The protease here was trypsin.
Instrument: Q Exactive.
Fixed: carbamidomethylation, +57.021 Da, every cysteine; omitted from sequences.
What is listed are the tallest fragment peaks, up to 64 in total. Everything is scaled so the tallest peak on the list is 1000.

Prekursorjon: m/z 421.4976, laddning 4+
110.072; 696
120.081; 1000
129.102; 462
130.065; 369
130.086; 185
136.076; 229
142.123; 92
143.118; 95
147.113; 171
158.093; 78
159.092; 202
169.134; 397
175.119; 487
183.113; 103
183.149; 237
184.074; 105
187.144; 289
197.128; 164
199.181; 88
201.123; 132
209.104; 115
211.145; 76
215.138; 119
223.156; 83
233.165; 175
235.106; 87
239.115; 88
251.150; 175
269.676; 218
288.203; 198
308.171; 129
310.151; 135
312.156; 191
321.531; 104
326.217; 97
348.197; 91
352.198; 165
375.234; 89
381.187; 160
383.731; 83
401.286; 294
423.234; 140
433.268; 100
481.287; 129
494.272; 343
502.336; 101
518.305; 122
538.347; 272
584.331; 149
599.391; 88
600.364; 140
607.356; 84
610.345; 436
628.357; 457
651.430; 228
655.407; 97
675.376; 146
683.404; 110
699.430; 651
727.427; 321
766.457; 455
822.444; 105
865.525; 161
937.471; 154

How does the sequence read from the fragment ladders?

Precursor at m/z 421.4976 and 4+, hence neutral mass 1681.961 Da.

Stepping through the y ions from the C-terminus, beginning from water plus a proton (19.018):
y1 175.119: +156.101 = R
y2 288.203: +113.084 = L/I
y3 401.286: +113.083 = L/I
y4 538.347: +137.061 = H
y5 651.430: +113.083 = L/I
y6 766.457: +115.027 = D
y7 865.525: +99.068 = V
Taking the last y ion from MH+ leaves 817.44 = a gap (residues unknown)

Start at 1.007 (a proton) and follow the b series from the N-terminus:
b2 215.138: +214.131 = possibly L/I + T (order not shown)
b3 352.198: +137.060 = H
b4 423.234: +71.036 = A
b5 494.272: +71.038 = A
b6 607.356: +113.084 = L/I

Joining the ladders at b 607.356 and y 865.525: 211.09 = possibly N + P (order not shown)

These steps get as far as (214.131 Da)HAAL(211.09 Da)VDLHLLR, leaving the gaps open. L = Leu or Ile.

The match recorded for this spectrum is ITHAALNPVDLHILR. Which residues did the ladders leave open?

214.131 Da is IT, whose residues add up to 214.132.
211.09 Da is NP, whose residues add up to 211.096.
Total: 1681.963 Da calculated, 1681.961 Da from the precursor.

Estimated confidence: almost certain
What each peak is: y(1) 175.119, y(2) 288.203, y(3) 401.286, y(4) 538.347, y(4) 2+ 269.676, y(5) 651.430, y(5) 2+ 326.217, y(6) 766.457, y(6) 2+ 383.731, y(7) 865.525, y(7) 2+ 433.268, y(8) 3+ 321.531, b(2) 215.138, b(3) 352.198, b(4) 423.234, b(5) 494.272, b(6) 607.356, y(1)-NH3 158.093, b(2)-H2O 197.128, a(2) 187.144, int(THA) 310.151, int(PVD) 312.156, int(THAA) 381.187, imm(H) 110.072